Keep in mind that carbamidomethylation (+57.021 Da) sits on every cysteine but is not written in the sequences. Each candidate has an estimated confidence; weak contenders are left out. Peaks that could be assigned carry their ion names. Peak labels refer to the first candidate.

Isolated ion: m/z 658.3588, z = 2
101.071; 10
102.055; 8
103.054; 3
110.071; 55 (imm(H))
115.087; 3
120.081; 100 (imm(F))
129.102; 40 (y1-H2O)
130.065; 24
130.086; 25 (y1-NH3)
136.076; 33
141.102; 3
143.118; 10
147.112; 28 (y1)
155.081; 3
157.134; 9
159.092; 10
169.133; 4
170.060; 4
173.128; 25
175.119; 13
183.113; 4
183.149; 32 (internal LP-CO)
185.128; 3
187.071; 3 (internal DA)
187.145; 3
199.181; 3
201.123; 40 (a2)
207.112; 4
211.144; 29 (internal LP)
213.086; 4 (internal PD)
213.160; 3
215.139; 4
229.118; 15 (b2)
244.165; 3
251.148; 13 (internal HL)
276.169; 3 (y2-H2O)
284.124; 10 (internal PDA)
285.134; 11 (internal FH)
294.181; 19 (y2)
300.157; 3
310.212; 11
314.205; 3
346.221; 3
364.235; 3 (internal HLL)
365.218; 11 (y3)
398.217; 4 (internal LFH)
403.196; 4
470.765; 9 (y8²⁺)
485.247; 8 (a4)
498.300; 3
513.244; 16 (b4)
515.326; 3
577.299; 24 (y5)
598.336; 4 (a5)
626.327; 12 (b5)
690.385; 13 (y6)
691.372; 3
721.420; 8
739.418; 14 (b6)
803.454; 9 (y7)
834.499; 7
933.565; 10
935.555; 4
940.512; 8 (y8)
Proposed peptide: DLFHLLPDAFK 0.99
Modified residues: none
Chemical formula: C64H94N14O16
Error: +4.4 ppm
Intensity explained: 69%
Backbone bonds with an ion: 8 of 10
Measured neutral mass: 1314.703 Da
Order not shown by the fragments: D1-L2, P7-D8

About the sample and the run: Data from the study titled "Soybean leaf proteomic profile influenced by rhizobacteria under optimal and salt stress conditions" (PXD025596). organism=Glycine max. Sample details: material: leaf; setting: growth chamber, vermiculite; time: 28 days after planting. The proteins had been digested by trypsin. The peptides were measured on Q Exactive HF.